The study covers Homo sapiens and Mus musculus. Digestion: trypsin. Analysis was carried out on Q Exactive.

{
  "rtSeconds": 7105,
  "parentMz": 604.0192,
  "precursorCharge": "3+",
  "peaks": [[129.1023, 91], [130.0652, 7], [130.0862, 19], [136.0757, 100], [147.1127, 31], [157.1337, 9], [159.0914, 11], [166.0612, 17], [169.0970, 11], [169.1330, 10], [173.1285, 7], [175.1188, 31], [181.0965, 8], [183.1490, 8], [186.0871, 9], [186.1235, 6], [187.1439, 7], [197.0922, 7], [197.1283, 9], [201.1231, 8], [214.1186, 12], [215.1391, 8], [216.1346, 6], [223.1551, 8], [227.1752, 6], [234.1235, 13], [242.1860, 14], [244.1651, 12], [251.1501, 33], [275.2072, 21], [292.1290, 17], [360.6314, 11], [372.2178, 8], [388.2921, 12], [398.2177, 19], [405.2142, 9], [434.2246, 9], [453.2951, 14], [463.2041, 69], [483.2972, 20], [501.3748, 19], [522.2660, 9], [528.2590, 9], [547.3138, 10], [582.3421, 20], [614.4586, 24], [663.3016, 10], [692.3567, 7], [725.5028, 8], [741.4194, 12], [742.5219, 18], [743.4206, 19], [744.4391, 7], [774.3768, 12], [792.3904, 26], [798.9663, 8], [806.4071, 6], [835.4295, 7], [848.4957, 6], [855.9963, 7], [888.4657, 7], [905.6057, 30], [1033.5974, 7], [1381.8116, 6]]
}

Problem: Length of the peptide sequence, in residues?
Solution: 15 residues.

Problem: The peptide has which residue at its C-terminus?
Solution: K, lysine.

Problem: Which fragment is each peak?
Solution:
m/z 147.11: y1+ +K
m/z 275.21: y2+ +K
m/z 388.29: y3+ +L
m/z 501.37: y4+ +L
m/z 614.46: y5+ +I
m/z 742.52: y6+ +Q
m/z 453.30: y7++ +Y
m/z 1381.81: y11+
m/z 798.97: y13++ +SK
m/z 856.00: y14++ +N
m/z 214.12: b2+ +VN
m/z 792.39: b7+
m/z 129.10: y1-H2O+
m/z 130.09: y1-NH3+
m/z 725.50: y6-NH3+
m/z 197.09: b2-NH3+
m/z 774.38: b7-H2O+
m/z 186.12: a2+
m/z 405.21: internal IYQ
m/z 136.08: immonium Y

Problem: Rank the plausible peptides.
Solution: VNSKFDTIYQILLKK [0.99]

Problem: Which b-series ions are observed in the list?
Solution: b2 and b7.

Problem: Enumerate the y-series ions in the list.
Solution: y1, y2, y3, y4, y5, y6, y7, y11, y13 and y14.